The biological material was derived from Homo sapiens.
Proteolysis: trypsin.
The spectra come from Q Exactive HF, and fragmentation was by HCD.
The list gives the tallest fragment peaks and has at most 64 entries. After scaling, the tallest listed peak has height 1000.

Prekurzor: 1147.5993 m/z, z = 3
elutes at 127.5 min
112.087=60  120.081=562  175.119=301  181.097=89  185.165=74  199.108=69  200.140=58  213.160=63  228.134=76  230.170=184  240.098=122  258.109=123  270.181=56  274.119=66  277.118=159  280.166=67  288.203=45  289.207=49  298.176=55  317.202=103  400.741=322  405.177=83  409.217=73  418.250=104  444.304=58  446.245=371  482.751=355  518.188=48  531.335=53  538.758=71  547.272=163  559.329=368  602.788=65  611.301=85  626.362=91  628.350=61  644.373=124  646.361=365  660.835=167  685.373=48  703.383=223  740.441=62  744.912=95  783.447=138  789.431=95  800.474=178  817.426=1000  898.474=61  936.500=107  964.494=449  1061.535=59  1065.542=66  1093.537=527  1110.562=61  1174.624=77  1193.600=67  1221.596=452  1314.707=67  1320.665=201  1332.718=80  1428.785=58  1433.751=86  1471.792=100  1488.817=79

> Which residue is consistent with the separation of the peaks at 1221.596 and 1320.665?
Gap 99.069: valine (V), residue mass 99.068.

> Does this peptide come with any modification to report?
Yes. The peptide carries the following: a TMT 6/10/11-plex tag on the N-terminus.

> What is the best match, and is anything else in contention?
- (+229.16)-SELSGNFEQVIVGMMTPTVLYDVQELRR	0.99

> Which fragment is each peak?
112.087 (Imm-R-NH3); 120.081 (Imm-F); 175.119 (y(1)); 181.097 (internal TP-H2O); 185.165 (internal VI-CO); 199.108 (internal TP); 200.140 (internal QV-CO); 213.160 (internal VI); 228.134 (internal QV); 230.170 (tag ion); 240.098 (internal EQ-H2O); 258.109 (internal EQ); 270.181 (internal IVG); 277.118 (internal FE); 280.166 (internal PTV-H2O); 289.207 (a(1)); 298.176 (internal PTV); 317.202 (b(1)); 400.741 (y(6)^2); 405.177 (internal FEQ); 418.250 (a(2)); 444.304 (y(3)); 446.245 (b(2)); 531.335 (a(3)); 559.329 (b(3)); 628.350 (b(4)-H2O); 646.361 (b(4)); 685.373 (b(5)-H2O); 703.383 (b(5)); 744.912 (y(12)^2); 783.447 (y(6)-NH3); 789.431 (a(6)); 800.474 (y(6)); 817.426 (b(6)); 898.474 (y(7)-NH3); 936.500 (a(7)); 964.494 (b(7)); 1061.535 (y(8)-NH3); 1065.542 (a(8)); 1093.537 (b(8)); 1174.624 (y(20)^2); 1193.600 (a(9)); 1221.596 (b(9)); 1320.665 (b(10)); 1433.751 (b(11)); 1471.792 (y(12)-NH3); 1488.817 (y(12))

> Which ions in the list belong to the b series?
b1, b2, b3, b4, b5, b6, b7, b8, b9, b10 and b11.

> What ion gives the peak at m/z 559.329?
At m/z 559.329 the ion is b(3), which denotes the first 3 residues (SEL), charge 1+.